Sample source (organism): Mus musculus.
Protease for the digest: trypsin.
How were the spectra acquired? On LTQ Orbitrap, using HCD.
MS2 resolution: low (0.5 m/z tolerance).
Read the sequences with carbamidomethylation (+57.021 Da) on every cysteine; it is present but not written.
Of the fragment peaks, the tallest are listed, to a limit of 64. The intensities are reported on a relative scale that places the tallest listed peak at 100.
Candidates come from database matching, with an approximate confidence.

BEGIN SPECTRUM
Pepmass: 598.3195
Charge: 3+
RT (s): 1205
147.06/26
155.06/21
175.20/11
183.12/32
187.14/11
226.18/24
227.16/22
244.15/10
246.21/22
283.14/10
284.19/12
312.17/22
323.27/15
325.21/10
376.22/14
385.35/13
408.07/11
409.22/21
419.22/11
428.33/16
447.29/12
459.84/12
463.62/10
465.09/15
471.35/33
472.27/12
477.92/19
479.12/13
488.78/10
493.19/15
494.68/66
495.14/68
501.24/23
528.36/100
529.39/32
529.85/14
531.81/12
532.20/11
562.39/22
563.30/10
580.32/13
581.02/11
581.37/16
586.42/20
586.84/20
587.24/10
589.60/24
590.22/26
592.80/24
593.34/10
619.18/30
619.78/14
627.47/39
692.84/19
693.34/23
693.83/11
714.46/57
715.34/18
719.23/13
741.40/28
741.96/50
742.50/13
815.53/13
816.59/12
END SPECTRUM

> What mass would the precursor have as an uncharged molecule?
Applying (m/z − 1.00728) × 3 yields 1791.937 Da.

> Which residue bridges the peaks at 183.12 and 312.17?
With a residue mass of 129.04, glutamate (E) matches the gap of 129.05.

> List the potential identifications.
[Gln->pyro-Glu]-QAEPPKKESTSVGPQVK 0.99

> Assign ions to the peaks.
- y2, 246.21
- y4, 471.35
- y5, 528.36
- y6, 627.47
- y7, 714.46
- y8, 815.53
- y11 2+, 580.32
- y13 2+, 692.84
- y14 2+, 741.40
- y14 3+, 494.68
- b2, 183.12
- b3, 312.17
- b4, 409.22
- a3, 284.19
- y4 isotope, 472.27
- y5 isotope, 529.39
- y7 isotope, 715.34

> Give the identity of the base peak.
Peak m/z 528.36 -> y5: the last 5 residues (GPQVK), charge 1+.

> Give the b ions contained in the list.
b2, b3 and b4.

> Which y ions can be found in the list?
y2, y4, y5, y6, y7, y8, y11, y13 and y14.